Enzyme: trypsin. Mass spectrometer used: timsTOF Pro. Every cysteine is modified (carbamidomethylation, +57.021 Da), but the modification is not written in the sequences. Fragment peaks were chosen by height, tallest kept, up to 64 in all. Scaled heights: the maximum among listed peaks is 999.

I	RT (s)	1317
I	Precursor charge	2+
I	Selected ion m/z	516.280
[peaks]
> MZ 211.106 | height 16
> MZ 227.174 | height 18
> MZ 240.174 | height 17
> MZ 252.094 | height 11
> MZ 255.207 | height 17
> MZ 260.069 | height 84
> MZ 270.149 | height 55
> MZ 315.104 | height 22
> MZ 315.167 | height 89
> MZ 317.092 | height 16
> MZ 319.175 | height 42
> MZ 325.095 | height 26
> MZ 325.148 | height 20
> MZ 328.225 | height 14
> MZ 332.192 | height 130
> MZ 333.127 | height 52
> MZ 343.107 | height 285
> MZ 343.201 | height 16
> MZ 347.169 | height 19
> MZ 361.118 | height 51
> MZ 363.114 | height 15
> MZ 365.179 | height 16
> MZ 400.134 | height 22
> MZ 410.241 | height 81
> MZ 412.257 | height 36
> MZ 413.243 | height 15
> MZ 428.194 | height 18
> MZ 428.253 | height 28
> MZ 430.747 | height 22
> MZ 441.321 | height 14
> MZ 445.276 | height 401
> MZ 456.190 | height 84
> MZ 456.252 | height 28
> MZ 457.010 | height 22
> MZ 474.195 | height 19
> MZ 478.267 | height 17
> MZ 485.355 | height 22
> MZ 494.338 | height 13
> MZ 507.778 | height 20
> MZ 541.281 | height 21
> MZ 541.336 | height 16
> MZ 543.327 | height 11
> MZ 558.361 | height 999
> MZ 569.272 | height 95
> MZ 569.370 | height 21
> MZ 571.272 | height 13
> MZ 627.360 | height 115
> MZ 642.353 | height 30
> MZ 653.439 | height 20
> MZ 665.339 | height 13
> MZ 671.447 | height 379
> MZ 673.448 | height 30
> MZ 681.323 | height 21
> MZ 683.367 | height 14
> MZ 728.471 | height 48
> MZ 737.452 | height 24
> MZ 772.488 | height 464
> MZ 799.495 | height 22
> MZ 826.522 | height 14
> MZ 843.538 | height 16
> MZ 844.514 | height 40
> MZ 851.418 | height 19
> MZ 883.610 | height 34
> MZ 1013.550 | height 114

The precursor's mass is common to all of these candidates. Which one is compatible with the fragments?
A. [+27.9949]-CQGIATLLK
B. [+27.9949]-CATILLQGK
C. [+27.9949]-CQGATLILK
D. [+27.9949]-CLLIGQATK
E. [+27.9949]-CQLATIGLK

B, namely [+27.9949]-CATILLQGK.

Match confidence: 90%
What each peak is:
  227.17 IL internal
  260.07 b2
  315.17 y3-NH3
  328.23 TIL internal
  332.19 y3
  333.13 a3
  343.11 b3-H2O
  361.12 b3
  412.26 LLQG internal
  428.25 y4-NH3
  445.28 y4
  456.19 b4-H2O
  474.20 b4
  541.34 y5-NH3
  558.36 y5
  569.27 b5-H2O
  671.45 y6
  772.49 y7
  843.54 y8